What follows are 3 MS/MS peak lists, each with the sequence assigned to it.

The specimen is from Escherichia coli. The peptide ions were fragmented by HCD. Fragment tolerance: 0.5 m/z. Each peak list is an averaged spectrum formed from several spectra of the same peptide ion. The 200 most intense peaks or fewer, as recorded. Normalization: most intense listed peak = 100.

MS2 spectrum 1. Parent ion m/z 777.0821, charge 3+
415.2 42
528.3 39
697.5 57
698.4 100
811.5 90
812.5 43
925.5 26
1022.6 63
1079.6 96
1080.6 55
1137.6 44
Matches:
1) NYHIAVLPGDGIGPEVMTQAL[Label:13C(6)]K (prob. 90%)
PTMs: a heavy SILAC label on L21; Elemental formula: C98[13C]6H167N27O31S; Cleavages seen: 9 of 21; Protein match: 3-isopropylmalate dehydrogenase (leuB, P30125); Order not fixed by the main ion series: N1-H3, A5-V6, P8-G11, E15-V16, M17-K22
Assignments:
b3 415.2
b4 528.3
y6 697.5
b6 698.4
b7 811.5
b7 isotope 812.5
y8 925.5
y9 1022.6
y10 1079.6
b11 1137.6

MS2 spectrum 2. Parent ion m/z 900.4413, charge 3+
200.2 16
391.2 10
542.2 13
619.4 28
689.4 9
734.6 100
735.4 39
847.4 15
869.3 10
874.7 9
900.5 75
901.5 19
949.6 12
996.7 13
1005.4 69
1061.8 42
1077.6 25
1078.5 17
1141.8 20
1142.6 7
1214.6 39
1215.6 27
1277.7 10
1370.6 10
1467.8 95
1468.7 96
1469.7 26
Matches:
1) AAGFAC[Carbamidomethyl]LNEVAQPGVHETLDELTTR (prob. 90%)
PTMs: carbamidomethylation on C6; Elemental formula: C115H183N33O40S; Cleavages seen: 10 of 24; Protein match: Glutamate-1-semialdehyde 2,1-aminomutase (hemL, P23893); Order not fixed by the main ion series: A1-G3, F4-A5, N8-Q12, G14-V15, E17-T18, L19-D20, E21-R25
Assignments:
b3 200.2
y5 619.4
y13++ or y6 734.6
y7 847.4
y16-H2O++ 874.7
y18++ 1005.4
y19++ 1061.8
y9 1077.6
y9 isotope 1078.5
y20++ 1141.8
y10 1214.6
y10 isotope 1215.6
y12 1370.6
y13 1467.8

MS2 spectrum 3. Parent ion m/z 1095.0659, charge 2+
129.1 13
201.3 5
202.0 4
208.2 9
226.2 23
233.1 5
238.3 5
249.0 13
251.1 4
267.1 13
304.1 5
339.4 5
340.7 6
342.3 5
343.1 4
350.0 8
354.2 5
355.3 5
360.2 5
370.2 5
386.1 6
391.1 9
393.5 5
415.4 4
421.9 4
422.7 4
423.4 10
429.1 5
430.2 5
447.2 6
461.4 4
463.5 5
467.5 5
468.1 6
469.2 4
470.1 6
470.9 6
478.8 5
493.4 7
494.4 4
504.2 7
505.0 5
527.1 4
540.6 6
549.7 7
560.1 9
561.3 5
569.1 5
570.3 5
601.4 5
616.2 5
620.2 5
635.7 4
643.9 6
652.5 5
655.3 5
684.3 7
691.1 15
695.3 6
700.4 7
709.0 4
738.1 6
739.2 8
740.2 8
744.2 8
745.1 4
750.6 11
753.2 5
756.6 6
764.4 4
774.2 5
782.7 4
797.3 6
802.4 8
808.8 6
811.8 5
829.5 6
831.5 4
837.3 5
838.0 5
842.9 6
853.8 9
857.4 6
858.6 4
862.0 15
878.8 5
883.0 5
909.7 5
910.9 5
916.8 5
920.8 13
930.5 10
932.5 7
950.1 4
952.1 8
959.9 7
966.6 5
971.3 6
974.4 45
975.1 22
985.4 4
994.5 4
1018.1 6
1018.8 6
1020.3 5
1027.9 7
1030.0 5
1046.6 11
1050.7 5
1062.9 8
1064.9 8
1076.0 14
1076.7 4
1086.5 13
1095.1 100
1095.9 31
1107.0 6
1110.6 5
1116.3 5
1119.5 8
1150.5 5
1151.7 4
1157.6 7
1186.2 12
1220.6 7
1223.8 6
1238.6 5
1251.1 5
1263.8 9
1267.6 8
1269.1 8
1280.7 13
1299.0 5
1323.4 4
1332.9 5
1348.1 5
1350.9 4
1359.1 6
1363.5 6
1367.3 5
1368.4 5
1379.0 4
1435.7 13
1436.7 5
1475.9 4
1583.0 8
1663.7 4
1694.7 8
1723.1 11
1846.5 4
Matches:
1) KLPKPYVMLFDLHGMDER (prob. 90%)
PTMs: none; Elemental formula: C100H157N25O26S2; Cleavages seen: 8 of 17; Protein match: NADH-quinone oxidoreductase subunit C/D (nuoC, P33599); Order not fixed by the main ion series: K1-L2, P3-K4, P5-V7, M8-L9, F10-D11, G14-D16, E17-R18
Assignments:
y2 304.1
b4 467.5
y6 744.2
y6 isotope 745.1
y7 857.4
y7 isotope 858.6
y14++ 862.0
y16++ 974.4
y9 1119.5
y11 1363.5
b13 1583.0